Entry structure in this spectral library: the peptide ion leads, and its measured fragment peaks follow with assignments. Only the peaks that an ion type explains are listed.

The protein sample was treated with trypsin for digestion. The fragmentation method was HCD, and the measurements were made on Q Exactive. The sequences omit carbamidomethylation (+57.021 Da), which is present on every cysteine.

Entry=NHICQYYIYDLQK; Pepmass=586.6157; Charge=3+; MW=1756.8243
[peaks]
129.102  11 "y1-18"
130.087  11 "y1-17"
136.076  100 "imm. Y"
147.113  24 "y1"
252.110  9 "b2"
258.145  6 "y2-17"
365.195  12 "b3"
388.256  8 "y3"
392.181  10 "IYD internal"
503.285  9 "y4"
525.224  9 "b4"
653.282  27 "b5"
666.346  29 "y5"
779.431  20 "y6"
797.367  8 "b12-18^2+"
816.346  21 "b6"
942.498  9 "y7"
979.406  6 "b7"
Probability correct: 99%

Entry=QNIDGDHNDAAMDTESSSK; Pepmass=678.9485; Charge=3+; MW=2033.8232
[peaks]
101.071  25 "a1"
104.053  36 "imm. M"
110.072  21 "imm. H"
129.102  19 "y1-18"
147.113  17 "y1"
217.082  24 "DT internal"
225.099  20 "b2-18"
226.082  31 "b2-17"
234.145  21 "y2"
243.109  29 "b2"
321.178  23 "y3"
339.166  14 "b3-17"
381.662  17 "b7-18^2+"
408.210  42 "y4"
438.683  18 "b8-18^2+"
453.212  10 "b4-18"
496.197  58 "b9-18^2+"
531.716  32 "b10-18^2+"
537.251  20 "y5"
567.234  22 "b11-18^2+"
625.258  19 "b6-18"
638.301  57 "y6"
672.945  56 "precursor-18^3+"
696.789  17 "y13^2+"
735.316  11 "y7-18"
753.326  100 "y7"
782.813  29 "y15^2+"
831.320  12 "y16-18^2+"
831.822  14 "y16-18^2+ iso1"
840.329  57 "y16^2+"
884.368  84 "y8"
896.871  31 "y17^2+"
953.891  15 "y18^2+"
955.405  58 "y9"
992.371  41 "b9-17"
1026.444  25 "y10"
1063.409  40 "b10-17"
1134.444  38 "b11-17"
1141.465  20 "y11"
1255.511  17 "y12"
Probability correct: 99%